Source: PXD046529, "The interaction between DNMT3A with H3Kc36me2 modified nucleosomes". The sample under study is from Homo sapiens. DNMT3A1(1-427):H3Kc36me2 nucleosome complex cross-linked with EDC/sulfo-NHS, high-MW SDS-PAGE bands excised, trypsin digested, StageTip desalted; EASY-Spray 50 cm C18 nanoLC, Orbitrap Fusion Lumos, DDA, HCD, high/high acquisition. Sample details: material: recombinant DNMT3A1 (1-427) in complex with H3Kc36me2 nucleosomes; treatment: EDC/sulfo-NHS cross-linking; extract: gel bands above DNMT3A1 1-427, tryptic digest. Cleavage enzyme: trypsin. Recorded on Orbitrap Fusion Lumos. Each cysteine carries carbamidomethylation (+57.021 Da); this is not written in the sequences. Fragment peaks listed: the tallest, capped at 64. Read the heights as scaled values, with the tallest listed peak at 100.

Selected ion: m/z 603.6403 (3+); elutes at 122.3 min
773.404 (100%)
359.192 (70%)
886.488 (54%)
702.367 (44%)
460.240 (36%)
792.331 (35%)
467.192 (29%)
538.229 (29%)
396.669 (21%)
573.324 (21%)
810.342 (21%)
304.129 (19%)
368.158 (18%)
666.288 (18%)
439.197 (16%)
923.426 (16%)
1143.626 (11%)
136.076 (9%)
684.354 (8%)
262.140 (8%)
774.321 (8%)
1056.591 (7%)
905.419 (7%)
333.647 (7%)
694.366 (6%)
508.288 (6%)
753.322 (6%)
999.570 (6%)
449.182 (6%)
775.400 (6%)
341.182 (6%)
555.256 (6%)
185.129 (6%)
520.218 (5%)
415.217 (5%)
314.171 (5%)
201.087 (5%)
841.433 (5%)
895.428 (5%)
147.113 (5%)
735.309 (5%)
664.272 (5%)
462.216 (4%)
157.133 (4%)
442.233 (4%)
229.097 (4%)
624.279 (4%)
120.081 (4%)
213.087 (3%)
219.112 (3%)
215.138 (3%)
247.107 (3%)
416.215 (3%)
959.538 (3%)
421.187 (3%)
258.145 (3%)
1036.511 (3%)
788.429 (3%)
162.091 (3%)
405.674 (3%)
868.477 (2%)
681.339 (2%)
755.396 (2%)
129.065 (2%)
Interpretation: [Acetyl]-FGGYAQSGLLAEITPDK
Conf.: 0.70
Lower-ranked matches: none
Peak assignments:
120.081  immonium F
136.076  immonium Y
147.113  y(1)
157.133  int LA-CO
162.091  a(1)
185.129  int LA
201.087  int AE
213.087  int PD
215.138  int IT
219.112  a(2)
229.097  b(2)-H2O
247.107  b(2)
258.145  int SGL
262.140  y(2)
304.129  b(3)
314.171  int LAE
341.182  y(3)-H2O
359.192  y(3)
415.217  int AEIT
439.197  a(4)
442.233  y(4)-H2O
449.182  b(4)-H2O
460.240  y(4)
467.192  b(4)
520.218  b(5)-H2O
538.229  b(5)
573.324  y(5)
666.288  b(6)
684.354  y(6)-H2O
702.367  y(6)
735.309  b(7)-H2O
753.322  b(7)
755.396  y(7)-H2O
773.404  y(7)
792.331  b(8)-H2O
810.342  b(8)
868.477  y(8)-H2O
886.488  y(8)
895.428  a(9)
905.419  b(9)-H2O
923.426  b(9)
999.570  y(9)
1036.511  b(10)
1056.591  y(10)
1143.626  y(11)